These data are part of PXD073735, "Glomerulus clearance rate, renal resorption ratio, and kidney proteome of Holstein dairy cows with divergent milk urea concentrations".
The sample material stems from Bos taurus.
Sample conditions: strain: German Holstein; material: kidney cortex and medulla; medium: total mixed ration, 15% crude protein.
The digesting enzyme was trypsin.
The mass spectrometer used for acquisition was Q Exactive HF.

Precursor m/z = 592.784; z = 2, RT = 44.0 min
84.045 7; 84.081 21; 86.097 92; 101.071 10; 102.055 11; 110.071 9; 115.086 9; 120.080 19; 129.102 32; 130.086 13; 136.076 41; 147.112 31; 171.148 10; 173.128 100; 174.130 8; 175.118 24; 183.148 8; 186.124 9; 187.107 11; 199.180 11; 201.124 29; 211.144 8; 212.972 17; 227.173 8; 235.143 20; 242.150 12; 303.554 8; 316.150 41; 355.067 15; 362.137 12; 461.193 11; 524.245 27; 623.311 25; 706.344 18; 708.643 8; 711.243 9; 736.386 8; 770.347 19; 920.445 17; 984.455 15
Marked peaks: Imm-L/I = 86.097, Imm-Y = 136.076, a2 = 173.128, a2 isotope = 174.130, y1 = 175.118, b2 = 201.124, b3 = 316.150, internal DVM(+15.99) = 362.137, y4 = 524.245, y5 = 623.311, y6 = 770.347, y8-CH4SO = 920.445, y8 = 984.455
Best match: SLDVM(+15.99)VYADR
P(correct): 99%
Intensity explained: 56%; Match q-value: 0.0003; Protein: D-amino acid oxidase (DAO, A0AAA9TVT1); Precursor neutral mass: 1183.553 Da